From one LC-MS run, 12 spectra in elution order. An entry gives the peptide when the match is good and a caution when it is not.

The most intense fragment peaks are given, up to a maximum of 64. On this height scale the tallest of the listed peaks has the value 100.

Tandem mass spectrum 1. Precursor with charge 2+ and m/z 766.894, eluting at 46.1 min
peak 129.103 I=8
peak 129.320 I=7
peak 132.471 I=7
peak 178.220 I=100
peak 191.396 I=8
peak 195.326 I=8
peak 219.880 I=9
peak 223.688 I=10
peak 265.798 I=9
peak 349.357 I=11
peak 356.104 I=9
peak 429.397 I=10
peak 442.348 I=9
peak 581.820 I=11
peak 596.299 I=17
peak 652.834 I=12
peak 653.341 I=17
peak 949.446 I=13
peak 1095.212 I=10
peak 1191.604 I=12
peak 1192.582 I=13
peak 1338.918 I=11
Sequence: LDIK(gg)LDSEDKDK (highly likely, 90%)
Modifications: a diglycine remnant of ubiquitin on K4; Backbone bonds with an ion: 3 of 11; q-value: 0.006
Peak annotations:
ion	m/z
y1-H2O	129.103
y9(2+)	596.299
y10(2+)	652.834
y10(2+) 13C	653.341
y8	949.446
y9	1191.604

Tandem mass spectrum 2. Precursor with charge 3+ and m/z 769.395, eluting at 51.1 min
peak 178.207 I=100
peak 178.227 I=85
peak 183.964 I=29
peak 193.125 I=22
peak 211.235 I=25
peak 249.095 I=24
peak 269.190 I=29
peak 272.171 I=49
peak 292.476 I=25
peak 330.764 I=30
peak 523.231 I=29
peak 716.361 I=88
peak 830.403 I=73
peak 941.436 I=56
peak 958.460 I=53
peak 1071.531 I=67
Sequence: QHVIDGEK(gg)TIIQNPTDQQK (about even, 60%) or none of these (about even, 40%)
Peak annotations:
ion	m/z
b2-NH3	249.095
y6	716.361
y7	830.403
y8-NH3	941.436
y8	958.460
y9	1071.531

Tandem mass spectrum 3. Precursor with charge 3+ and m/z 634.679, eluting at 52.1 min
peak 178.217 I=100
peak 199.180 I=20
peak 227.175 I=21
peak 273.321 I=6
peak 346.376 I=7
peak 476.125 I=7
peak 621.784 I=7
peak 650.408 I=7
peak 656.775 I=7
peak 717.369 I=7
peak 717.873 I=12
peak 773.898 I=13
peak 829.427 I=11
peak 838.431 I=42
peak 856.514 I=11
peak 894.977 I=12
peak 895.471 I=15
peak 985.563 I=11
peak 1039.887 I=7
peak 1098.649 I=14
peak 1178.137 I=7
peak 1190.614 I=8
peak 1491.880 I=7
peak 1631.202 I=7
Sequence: ILELDQFK(gg)GQQGQKR (about even, 55%) or ILELDQFKGQQGQK(gg)R (less likely, 35%)
These differ only in where the modification sits.
Peak annotations (top candidate):
ion	m/z
a2	199.180
b2	227.175
y11(2+)	717.369
y11(2+) 13C	717.873
y12(2+)	773.898
y13-H2O(2+)	829.427
y13(2+)	838.431
y14(2+)	894.977
y14(2+) 13C	895.471

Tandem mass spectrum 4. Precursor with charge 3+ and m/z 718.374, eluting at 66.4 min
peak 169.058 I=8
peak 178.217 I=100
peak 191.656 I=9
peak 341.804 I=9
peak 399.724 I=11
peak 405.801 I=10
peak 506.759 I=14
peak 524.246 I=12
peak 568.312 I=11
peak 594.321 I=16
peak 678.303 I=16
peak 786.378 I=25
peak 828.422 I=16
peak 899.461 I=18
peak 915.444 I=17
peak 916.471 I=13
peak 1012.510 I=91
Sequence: GEHSIVYLK(gg)PSYAFGSVGK (highly likely, 90%)
Modifications: a diglycine remnant of ubiquitin on K9; Backbone bonds with an ion: 6 of 18; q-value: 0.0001
Peak annotations:
ion	m/z
y10(2+)	506.759
b5	524.246
y6	594.321
b7	786.378
y8	828.422
b8	899.461
y10	1012.510

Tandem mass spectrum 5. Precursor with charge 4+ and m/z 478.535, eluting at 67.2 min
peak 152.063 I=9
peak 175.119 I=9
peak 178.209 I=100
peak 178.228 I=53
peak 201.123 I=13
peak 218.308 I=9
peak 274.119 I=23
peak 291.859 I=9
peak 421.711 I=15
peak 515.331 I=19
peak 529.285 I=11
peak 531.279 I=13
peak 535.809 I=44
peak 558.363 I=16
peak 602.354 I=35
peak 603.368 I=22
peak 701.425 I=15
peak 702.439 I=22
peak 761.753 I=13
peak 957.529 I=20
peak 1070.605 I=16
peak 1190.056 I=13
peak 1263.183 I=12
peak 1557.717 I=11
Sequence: LK(gg)DHHLVIPSVLQGLK (about even, 60%) or none of these (about even, 40%)
Peak annotations:
ion	m/z
b8(2+)	535.809
y5	558.363
b7	957.529
b8	1070.605

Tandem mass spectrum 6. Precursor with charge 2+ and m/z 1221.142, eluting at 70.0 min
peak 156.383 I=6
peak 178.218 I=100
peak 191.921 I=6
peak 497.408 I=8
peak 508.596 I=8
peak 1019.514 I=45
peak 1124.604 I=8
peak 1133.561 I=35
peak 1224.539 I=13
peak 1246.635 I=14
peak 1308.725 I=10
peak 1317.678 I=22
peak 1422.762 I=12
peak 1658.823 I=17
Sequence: LIGDAAK(gg)NQVALNPQNTVFDAK (about even, 60%) or none of these (about even, 40%)
Peak annotations:
ion	m/z
y9	1019.514
b10	1124.604
y10	1133.561
y11	1246.635
b12	1308.725
y12	1317.678
b13	1422.762

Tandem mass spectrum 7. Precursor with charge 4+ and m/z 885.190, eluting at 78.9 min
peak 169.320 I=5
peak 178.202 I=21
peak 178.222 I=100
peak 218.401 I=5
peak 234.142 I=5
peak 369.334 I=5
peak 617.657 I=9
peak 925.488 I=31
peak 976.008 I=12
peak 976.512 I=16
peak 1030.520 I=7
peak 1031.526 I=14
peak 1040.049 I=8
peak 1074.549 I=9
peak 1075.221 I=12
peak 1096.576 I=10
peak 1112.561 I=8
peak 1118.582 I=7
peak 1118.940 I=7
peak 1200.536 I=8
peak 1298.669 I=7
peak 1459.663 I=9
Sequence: GEMMDLQHGSLFLQTPK(gg)IVADKDYSVTANSK (more likely than not, 65%) or GEMMDLQHGSLFLQTPKIVADK(gg)DYSVTANSK (less likely, 20%) or none of these (less likely, 15%)
These differ only in where the modification sits.
Peak annotations (top candidate):
ion	m/z
y2	234.142
y16(2+)	925.488
y17(2+)	976.008
y17(2+) 13C	976.512
y27(3+)	1030.520
y18-NH3(2+)	1031.526
y18(2+)	1040.049
y19(2+)	1096.576
y10	1112.561
y23(2+)	1298.669
b13	1459.663

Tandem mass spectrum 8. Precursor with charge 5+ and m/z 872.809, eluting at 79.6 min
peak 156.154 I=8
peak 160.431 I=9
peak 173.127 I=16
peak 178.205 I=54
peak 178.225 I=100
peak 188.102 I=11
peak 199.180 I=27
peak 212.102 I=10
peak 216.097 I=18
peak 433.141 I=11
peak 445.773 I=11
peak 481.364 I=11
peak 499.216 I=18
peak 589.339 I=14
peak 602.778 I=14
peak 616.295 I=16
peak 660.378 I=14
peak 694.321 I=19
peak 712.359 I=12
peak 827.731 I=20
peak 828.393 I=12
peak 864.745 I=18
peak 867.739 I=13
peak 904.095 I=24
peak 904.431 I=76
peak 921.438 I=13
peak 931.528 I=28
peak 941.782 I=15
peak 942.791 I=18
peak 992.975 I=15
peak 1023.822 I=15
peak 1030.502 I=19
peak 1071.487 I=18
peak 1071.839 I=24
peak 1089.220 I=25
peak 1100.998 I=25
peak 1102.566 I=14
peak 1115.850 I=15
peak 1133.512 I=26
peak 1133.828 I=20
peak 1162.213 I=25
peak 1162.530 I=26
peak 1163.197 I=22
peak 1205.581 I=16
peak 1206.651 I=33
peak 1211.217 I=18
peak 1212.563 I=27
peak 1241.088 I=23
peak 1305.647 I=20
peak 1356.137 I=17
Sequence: NTDSVVIFSGEGSDELTQGYIYFHK(gg)APSPEKAEEESER (highly likely, 85%) or NTDSVVIFSGEGSDELTQGYIYFHKAPSPEK(gg)AEEESER (less likely, 5%)
These differ only in where the modification sits.
Modifications: a diglycine remnant of ubiquitin on K25; Backbone bonds with an ion: 10 of 37; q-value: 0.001
Peak annotations (top candidate):
ion	m/z
a2	188.102
b2	216.097
b5-H2O	499.216
b6	616.295
y12(2+)	694.321
b7-NH3	712.359
y20(3+)	827.731
y22(3+)	904.095
y22(3+) 13C	904.431
y23(3+)	941.782
y16(2+)	992.975
y30(3+)	1162.213
y31(3+)	1211.217
y19(2+)	1212.563
y20(2+)	1241.088

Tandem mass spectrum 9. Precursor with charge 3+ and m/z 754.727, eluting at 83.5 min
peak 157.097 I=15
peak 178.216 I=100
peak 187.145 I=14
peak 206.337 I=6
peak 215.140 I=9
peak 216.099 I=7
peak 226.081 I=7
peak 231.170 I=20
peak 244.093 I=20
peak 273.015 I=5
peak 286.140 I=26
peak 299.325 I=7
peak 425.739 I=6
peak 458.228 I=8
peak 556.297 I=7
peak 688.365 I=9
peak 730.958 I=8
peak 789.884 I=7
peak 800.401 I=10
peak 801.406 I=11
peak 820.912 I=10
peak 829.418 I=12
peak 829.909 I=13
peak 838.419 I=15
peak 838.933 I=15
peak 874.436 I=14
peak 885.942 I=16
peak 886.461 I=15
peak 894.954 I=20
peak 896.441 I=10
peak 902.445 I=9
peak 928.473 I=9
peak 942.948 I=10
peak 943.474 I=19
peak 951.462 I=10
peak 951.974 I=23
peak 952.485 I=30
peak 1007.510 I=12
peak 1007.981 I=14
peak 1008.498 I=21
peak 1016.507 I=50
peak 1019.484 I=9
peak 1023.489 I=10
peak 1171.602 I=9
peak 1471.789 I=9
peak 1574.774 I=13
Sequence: VGEFSGANKEK(gg)LEATINELV (more likely than not, 75%) or VGEFSGANK(gg)EKLEATINELV (less likely, 15%)
These differ only in where the modification sits.
Peak annotations (top candidate):
ion	m/z
b2	157.097
internal-TI-CO	187.145
internal-TI	215.140
internal-SGA	216.099
internal-NE-H2O	226.081
y2	231.170
internal-NE	244.093
b3	286.140
b15-H2O(2+)	829.418
b15-NH3(2+)	829.909
b15(2+)	838.419
b16-H2O(2+)	885.942
b16-NH3(2+)	886.461
b16(2+)	894.954
b17-NH3(2+)	943.474
b17(2+)	951.974
b18-H2O(2+)	1007.510
b18-NH3(2+)	1007.981
b18(2+)	1016.507
b10	1019.484
b14	1574.774

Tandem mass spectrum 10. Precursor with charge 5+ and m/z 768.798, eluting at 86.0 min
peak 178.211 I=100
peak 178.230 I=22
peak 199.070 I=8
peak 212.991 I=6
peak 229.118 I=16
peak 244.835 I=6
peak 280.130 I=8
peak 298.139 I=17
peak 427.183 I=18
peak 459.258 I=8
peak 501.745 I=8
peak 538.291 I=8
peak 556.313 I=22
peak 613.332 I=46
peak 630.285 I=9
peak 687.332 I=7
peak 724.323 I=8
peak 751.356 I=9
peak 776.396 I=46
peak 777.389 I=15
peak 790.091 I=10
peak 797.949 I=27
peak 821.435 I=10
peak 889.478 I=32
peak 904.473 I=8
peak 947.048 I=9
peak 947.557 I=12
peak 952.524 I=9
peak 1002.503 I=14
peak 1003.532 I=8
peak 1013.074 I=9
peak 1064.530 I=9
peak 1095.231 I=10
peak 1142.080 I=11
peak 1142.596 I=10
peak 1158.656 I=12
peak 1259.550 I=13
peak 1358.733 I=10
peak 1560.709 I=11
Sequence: ESVELPLTHPEYYEEMGIKPPK(gg)GVILYGPPGTGK (about even, 60%) or none of these (about even, 40%)
Peak annotations:
ion	m/z
b2-H2O	199.070
internal-VE	229.118
b3-H2O	298.139
b4-H2O	427.183
y5	459.258
y6	556.313
y7	613.332
y8	776.396
y15(2+)	797.949
y9	889.478
y18(2+)	947.048
y18(2+) 13C	947.557
y12	1158.656

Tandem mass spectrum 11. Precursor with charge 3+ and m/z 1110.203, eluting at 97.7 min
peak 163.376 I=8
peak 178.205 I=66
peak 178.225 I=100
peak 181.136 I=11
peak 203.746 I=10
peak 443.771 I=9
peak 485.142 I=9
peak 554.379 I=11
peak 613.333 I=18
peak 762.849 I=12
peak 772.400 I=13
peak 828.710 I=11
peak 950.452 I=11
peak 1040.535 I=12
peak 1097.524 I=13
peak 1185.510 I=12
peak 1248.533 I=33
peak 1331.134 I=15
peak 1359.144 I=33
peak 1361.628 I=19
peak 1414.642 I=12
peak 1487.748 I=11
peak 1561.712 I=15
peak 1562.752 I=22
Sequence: GLADKQGPEEC(cam)DAVALLSLINSC(cam)DHFVVDR (about even, 60%) or none of these (about even, 40%)
Peak annotations:
ion	m/z
b6	613.333
b15-NH3(2+)	762.849
y6	772.400
b11	1185.510
y10	1248.533
y11	1361.628
y13	1561.712

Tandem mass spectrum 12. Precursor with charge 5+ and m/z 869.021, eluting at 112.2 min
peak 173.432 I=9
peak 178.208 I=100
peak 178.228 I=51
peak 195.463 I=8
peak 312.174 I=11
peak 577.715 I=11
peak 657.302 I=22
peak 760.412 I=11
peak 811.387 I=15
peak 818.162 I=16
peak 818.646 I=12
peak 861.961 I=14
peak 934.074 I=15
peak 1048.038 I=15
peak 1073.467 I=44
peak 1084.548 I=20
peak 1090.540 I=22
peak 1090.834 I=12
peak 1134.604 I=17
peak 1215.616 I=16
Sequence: GSIHDFPGFDPNQDAEALYTAMK(gg)GFGSDKEAILDIITSR (less likely, 35%) or GSIHDFPGFDPNQDAEALYTAMKGFGSDK(gg)EAILDIITSR (less likely, 25%) or none of these (about even, 40%)
These differ only in where the modification sits.
Peak annotations (top candidate):
ion	m/z
b6	657.302
b8	811.387
y18(2+)	1048.038
b10	1073.467
y21(2+)	1215.616

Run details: Sample from Homo sapiens. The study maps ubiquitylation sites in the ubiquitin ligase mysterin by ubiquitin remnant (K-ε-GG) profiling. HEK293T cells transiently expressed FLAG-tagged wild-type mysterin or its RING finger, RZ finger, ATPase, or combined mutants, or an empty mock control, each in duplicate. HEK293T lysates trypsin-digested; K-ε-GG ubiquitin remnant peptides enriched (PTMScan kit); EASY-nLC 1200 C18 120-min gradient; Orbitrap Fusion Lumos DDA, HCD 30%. Sample details: strain: HEK293T; material: cells; genotype: mysterin RING finger mutant (H4014N) overexpression; extract: K-ε-GG ubiquitin remnant peptide enrichment. For digestion, trypsin was used. Instrument: Orbitrap Fusion Lumos, HCD.